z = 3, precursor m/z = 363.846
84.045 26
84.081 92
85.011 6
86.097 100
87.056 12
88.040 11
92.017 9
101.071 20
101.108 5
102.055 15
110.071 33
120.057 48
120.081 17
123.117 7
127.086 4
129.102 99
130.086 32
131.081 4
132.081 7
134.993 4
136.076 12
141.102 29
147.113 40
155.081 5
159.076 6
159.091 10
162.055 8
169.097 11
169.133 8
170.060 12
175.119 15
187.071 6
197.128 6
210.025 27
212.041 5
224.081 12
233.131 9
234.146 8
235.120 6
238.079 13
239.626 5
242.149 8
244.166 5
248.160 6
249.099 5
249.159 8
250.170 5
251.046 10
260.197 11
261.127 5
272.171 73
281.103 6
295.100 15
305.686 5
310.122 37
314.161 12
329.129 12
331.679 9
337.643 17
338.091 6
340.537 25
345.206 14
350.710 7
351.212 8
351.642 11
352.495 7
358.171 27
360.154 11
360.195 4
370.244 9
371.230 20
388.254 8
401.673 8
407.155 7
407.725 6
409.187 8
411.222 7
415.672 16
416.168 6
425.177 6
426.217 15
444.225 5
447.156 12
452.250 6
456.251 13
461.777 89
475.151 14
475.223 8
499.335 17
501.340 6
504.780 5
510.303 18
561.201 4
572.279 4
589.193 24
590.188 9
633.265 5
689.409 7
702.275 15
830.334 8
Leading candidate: C(pyrocam)GHHNLQLK
How sure: 70%
Next best: n/a
Assignments: 84.045: Imm-Q-NH3, 84.081: Imm-K-NH3, 86.097: Imm-L/I, 87.056: Imm-N, 101.071: Imm-Q, 101.108: Imm-K, 110.071: Imm-H, 129.102: y1-H2O, 130.086: y1-NH3, 147.113: y1, 238.079: b4++, 260.197: y2, 295.100: b5++, 338.091: b3, 351.642: b6++, 358.171: precursor-NH3+++, 370.244: y3-H2O, 371.230: y3-NH3, 388.254: y3, 407.155: b7-NH3++, 415.672: b7++, 447.156: a4, 475.151: b4, 501.340: y4, 561.201: a5, 589.193: b5, 702.275: b6, 830.334: b7

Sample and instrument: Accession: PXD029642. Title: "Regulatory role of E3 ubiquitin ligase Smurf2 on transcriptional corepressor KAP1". The specimen is from Homo sapiens. Conditions of this sample: strain: HEK293T; material: cells; genotype: FLAG-KAP1 overexpression. The digest was prepared with trypsin. The instrument in this experiment was Q Exactive; ions were fragmented by HCD.